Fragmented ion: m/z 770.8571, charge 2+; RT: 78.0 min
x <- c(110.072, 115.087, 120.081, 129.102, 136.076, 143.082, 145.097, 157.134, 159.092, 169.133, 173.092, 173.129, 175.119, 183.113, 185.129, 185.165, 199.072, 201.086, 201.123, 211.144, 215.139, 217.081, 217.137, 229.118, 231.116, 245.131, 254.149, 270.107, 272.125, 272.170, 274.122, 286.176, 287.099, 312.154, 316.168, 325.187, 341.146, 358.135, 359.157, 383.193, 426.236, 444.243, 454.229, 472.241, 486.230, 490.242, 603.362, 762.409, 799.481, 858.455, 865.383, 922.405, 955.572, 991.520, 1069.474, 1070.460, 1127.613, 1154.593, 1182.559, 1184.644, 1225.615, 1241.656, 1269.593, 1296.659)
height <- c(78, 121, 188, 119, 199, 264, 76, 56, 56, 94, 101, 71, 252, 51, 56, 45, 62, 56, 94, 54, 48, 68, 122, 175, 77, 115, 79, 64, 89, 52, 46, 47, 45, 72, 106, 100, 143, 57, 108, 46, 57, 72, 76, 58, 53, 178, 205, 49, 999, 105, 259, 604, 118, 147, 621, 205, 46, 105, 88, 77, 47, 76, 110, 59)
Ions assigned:
- 175.12: y(1) +R
- 490.24: y(3) +WE
- 865.38: y(6) +PYD
- 922.41: y(7) +G
- 1069.47: y(8) +F
- 1182.56: y(9) +L
- 1269.59: y(10) +S
- 143.08: b(2) +AA
- 272.13: b(3) +E
- 359.16: b(4) +S
- 472.24: b(5) +L
- 341.15: b(4)-18
- 454.23: b(5)-18
- 115.09: a(2)
- 444.24: a(5)
- 173.09: internal AE-28
- 173.13: internal SL-28
- 183.11: internal SL-18
- 199.07: internal ES-18
- 201.09: internal AE
- 201.12: internal SL
- 217.08: internal ES
- 120.08: imm F
- 136.08: imm Y
- 159.09: imm W
Peptide candidates: {"AAESLFGPYDWER": "99%"}
Protein match: Aminopeptidase N (MXAN_5137, Q1D232); Organism: Myxococcus xanthus

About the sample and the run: Material from Myxococcus xanthus DK 1622 was analysed. The sample: strain: DK1622 derivative. Protease for the digest: trypsin. Data acquired on Q Exactive.